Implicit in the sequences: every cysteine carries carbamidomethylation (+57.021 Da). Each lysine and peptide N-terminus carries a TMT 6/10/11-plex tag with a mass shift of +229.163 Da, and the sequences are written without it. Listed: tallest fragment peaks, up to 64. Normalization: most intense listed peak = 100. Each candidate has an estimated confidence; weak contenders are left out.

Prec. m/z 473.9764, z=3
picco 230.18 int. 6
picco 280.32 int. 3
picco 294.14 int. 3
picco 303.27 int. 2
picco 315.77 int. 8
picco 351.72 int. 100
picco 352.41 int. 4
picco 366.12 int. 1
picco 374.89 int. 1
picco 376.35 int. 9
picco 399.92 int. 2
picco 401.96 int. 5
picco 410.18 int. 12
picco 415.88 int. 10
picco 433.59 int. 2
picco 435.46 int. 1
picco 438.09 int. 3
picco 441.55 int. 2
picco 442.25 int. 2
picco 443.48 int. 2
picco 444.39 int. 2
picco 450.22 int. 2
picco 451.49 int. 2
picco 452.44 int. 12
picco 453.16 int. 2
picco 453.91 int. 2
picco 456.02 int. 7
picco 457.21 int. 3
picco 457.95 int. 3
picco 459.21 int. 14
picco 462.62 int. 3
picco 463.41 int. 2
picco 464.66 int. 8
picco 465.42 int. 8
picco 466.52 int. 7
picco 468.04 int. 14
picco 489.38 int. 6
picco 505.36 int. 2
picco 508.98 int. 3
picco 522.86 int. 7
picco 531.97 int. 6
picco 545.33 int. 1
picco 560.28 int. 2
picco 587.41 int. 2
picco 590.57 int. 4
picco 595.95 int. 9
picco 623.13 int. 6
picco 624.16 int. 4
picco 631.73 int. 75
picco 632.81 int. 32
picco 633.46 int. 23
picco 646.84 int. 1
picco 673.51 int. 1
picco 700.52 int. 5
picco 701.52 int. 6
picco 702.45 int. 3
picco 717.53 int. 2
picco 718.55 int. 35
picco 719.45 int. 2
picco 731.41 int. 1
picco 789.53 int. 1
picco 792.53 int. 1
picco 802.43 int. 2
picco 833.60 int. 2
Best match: KGGETIK
Assignment confidence: moderate
Runners-up: KGGETLK (very weak)
The sequence fits with Ile and with Leu.
Measured neutral mass: 1418.907 Da
Peaks accounted for, taking the likeliest candidate: [(376.35, "y(1)"), (415.88, "b(4)++"), (468.04, "parent-H2O+++"), (489.38, "y(2)"), (522.86, "b(6)++"), (590.57, "y(3)"), (701.52, "b(3)"), (702.45, "b(3) iso1"), (833.60, "y(6)")]

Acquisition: The sample originates from Homo sapiens. The sample: run type: fraction series; strain: Jurkat; material: cells; health: T-cell acute lymphoblastic leukemia cell line; time: 4 hours; tmt channels: vehicle (DMSO) x3, ALV1 1 µM, ALV2 1 µM; fraction: 23. The protease here was trypsin. Recorded with CID fragmentation (instrument: Orbitrap Fusion Lumos). Fragment masses are of low resolution, good to about 0.5 m/z.